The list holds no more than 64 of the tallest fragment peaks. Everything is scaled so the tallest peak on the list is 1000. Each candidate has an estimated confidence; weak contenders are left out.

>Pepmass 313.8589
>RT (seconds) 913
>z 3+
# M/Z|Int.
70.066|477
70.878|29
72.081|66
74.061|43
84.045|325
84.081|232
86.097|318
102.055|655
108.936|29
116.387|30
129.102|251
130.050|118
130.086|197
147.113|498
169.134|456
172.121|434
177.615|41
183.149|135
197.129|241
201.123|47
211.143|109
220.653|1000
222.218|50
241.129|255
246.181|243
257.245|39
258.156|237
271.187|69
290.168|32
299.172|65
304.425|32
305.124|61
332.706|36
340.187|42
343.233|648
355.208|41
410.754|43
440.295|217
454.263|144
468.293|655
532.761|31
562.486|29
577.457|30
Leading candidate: TRPLEPVK
Estimated confidence: almost certain
Could also be: none close
PTMs: none
Formula: C42H74N12O12
Calculated monoisotopic mass: 938.5549 Da
Mass error: -0.0 ppm
Matched intensity: 81%
Backbone bonds with an ion: 6 of 7
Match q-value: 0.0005
Organism: Psylliodes chrysocephalus
Residues whose order the peaks leave open: T1-R2
Ions assigned: b4 (468.293), imm(E) (102.055), y3 (343.233), y1 (147.113), imm(P) (70.066), int PV-CO (169.134), y3++ (172.121), imm(E-H2O) (84.045), imm(L/I) (86.097), b2-NH3 (241.129), y1-H2O (129.102), y2 (246.181), int PV (197.129), b2 (258.156), imm(K-NH3) (84.081), a4 (440.295), y1-NH3 (130.086), y4-H2O (454.263), int PL-CO (183.149), int PL (211.143), imm(V) (72.081), b5++ (299.172), y1++ (74.061), y7-H2O++ (410.754), int PLE (340.187), b3 (355.208), y6-H2O++ (332.706), b5-H2O++ (290.168)

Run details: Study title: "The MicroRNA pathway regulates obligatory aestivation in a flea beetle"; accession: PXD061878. In terms of species, the sample is from Psylliodes chrysocephalus. The study asks whether the microRNA pathway regulates obligatory summer dormancy (aestivation) in the cabbage stem flea beetle. Female adults fed dsRNA against Dicer-1 and Drosha, or control dsRNA against GFP, were sampled before aestivation (5 days) and during aestivation (15 days), with controls also at 30 days. Whole-body proteomes were compared by label-free quantification. The sample: material: whole body, adult females (pool of 4). Proteolysis: trypsin. Acquired on Q Exactive with HCD.